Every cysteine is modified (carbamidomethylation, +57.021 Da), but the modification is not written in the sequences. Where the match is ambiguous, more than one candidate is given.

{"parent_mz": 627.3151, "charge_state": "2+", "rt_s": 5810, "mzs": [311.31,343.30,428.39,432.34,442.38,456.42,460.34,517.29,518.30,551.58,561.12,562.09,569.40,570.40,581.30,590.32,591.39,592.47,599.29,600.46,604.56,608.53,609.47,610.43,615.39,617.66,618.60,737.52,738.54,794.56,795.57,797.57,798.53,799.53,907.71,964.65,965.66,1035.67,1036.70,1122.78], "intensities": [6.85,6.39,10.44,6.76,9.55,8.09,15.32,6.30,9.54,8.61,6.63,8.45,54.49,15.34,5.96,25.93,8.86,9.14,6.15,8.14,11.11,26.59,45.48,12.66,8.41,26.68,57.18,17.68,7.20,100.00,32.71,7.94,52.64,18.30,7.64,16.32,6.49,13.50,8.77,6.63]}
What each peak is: {"590.32": "y6", "737.52": "y7", "794.56": "y8", "907.71": "y9", "964.65": "y10", "1035.67": "y11", "518.30": "y11++", "1122.78": "y12", "562.09": "y12++", "460.34": "b5", "517.29": "b6", "442.38": "b5-H2O", "432.34": "a5", "618.60": "parent-H2O++", "591.39": "y6 iso1", "738.54": "y7 iso1", "795.57": "y8 iso1", "1036.70": "y11 iso1"}
Plausible peptides:
  MSAGLGFSLEGGK (confident)
Theoretical neutral mass: 1252.6122 Da
Precursor mass error: +2.8 ppm
Bonds covered: 7 of 12
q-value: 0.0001
Neutral mass: 1252.616 Da

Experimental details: Sample source (organism): Homo sapiens. Sample details: material: carotid atherosclerotic plaque tissue; clinical group: carotid atherosclerosis; method: SDS-PAGE in-gel tryptic digest, label-free LC-MS/MS; fraction: gel band 7. Proteins were digested with trypsin. How were the ions fragmented? By CID. Fragment masses are of low resolution, good to about 0.5 m/z.